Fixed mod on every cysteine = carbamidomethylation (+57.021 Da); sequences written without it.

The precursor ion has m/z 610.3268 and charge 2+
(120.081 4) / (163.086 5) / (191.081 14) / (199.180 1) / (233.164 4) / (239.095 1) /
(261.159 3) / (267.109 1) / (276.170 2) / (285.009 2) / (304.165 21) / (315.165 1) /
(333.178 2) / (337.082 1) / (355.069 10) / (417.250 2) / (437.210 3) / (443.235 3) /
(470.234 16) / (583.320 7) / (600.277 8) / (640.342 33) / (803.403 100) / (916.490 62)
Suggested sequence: [Carbamyl]-FLLYGLHEGK
Chance of being right: 85%
Calculated monoisotopic mass: 1218.6397 Da; Intensity explained: 88%; Cleavages seen: 7 of 9; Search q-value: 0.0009; Measured neutral mass: 1218.639 Da; Order taken from the database: E8-K10
Interpreted peaks: 120.081 is immonium F; 163.086 is a(1)+; 191.081 is b(1)+; 267.109 is HE internal; 276.170 is a(2)+; 304.165 is b(2)+; 315.165 is y(3)-H2O+; 333.178 is y(3)+; 417.250 is b(3)+; 470.234 is y(4)+; 583.320 is y(5)+; 640.342 is y(6)+; 803.403 is y(7)+; 916.490 is y(8)+

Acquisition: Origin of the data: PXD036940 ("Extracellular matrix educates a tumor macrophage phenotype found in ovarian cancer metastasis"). organism=Homo sapiens. The sample: clinical group: ovarian cancer metastasis; extract: ECM enrichment, urea solubilization, trypsin digest. The protease here was trypsin. The experiment used Q Exactive as its mass spectrometer.